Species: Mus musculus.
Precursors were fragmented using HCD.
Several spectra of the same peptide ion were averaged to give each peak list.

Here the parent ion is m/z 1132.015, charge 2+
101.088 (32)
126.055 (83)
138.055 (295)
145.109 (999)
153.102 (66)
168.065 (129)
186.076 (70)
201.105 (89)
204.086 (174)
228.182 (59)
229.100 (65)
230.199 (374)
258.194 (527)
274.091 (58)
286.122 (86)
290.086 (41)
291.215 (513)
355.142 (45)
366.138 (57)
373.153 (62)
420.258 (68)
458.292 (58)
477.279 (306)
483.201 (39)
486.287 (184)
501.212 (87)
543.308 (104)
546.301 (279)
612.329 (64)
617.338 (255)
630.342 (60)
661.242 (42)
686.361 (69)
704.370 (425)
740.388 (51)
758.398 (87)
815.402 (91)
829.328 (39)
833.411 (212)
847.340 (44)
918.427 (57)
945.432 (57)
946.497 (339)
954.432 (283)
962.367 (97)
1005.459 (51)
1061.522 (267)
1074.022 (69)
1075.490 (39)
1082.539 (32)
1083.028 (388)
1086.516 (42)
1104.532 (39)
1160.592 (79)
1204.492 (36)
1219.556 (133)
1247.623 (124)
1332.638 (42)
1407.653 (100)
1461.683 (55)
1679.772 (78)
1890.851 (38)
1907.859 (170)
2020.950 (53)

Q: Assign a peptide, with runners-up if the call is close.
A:
#1 [iTRAQ4plex]-LPMGSQC[Carbamidomethyl]SVDLESAS[Phospho]GEK[iTRAQ4plex]: 98%

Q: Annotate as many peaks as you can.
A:
intact tag: 145.109
int. PM-CO: 201.105
int. PM: 229.100
a1: 230.199
b1: 258.194
int. PMG: 286.122
y1: 291.215
int. PMGS: 373.153
y2: 420.258
a3: 458.292
y3: 477.279
b3: 486.287
int. PMGSQ: 501.212
b4: 543.308
y4-H3PO4: 546.301
b5-H2O: 612.329
y5-H3PO4: 617.338
b5: 630.342
int. PMGSQC[Carbamidomethyl]: 661.242
y6-H3PO4: 704.370
b6-H2O: 740.388
b6: 758.398
y7-H3PO4: 833.411
b7: 918.427
y8-H3PO4: 946.497
y17-H3PO4(2+): 954.432
b8: 1005.459
y9-H3PO4: 1061.522
parent-H3PO4(2+): 1083.028
b9-H2O: 1086.516
b9: 1104.532
y10-H3PO4: 1160.592
b10: 1219.556
y11-H3PO4: 1247.623
b11: 1332.638
y12-H3PO4: 1407.653
b12: 1461.683
y15-H3PO4: 1679.772
y17-H3PO4: 1907.859

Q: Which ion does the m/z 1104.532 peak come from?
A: m/z 1104.532 is b9: the first 9 residues (LPMGSQCSV), charge 1+.